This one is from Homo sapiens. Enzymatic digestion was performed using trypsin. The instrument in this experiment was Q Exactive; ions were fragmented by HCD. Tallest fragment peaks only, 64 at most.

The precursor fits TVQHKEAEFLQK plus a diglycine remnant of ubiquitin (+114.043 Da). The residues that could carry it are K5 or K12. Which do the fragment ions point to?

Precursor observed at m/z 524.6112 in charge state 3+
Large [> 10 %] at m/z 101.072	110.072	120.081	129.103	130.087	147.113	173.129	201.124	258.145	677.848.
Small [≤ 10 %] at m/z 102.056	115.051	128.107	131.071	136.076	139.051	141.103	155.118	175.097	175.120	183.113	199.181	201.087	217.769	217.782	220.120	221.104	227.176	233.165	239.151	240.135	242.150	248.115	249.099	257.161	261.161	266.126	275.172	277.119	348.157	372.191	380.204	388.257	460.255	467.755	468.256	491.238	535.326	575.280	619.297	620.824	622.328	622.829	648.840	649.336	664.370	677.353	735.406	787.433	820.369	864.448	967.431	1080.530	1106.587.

Answer: K5 (TVQHK[GG]EAEFLQK). y1 at 147.113, y2 at 275.172 and y4 at 535.326 can be matched with the modification on K5, but not with it on K12.

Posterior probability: 0.99
Annotated peaks: 101.072 immonium Q; 102.056 immonium E; 110.072 immonium H; 120.081 immonium F; 129.103 y1-18; 130.087 y1-17; 147.113 y1; 173.129 a2; 183.113 b2-18; 201.087 internal EA; 201.124 b2; 233.165 internal FL-28; 242.150 internal LQ; 257.161 y2-18; 258.145 y2-17; 261.161 internal FL; 266.126 internal QH; 275.172 y2; 277.119 internal EF; 348.157 internal AEF; 372.191 internal K[GG]E; 380.204 internal HK[GG]; 388.257 y3; 535.326 y4; 622.328 y9^2+; 622.829 y9^2+ isotope; 649.336 b10^2+; 664.370 y5; 677.353 y10-18^2+; 677.848 y10-17^2+; 735.406 y6; 864.448 y7; 1106.587 y8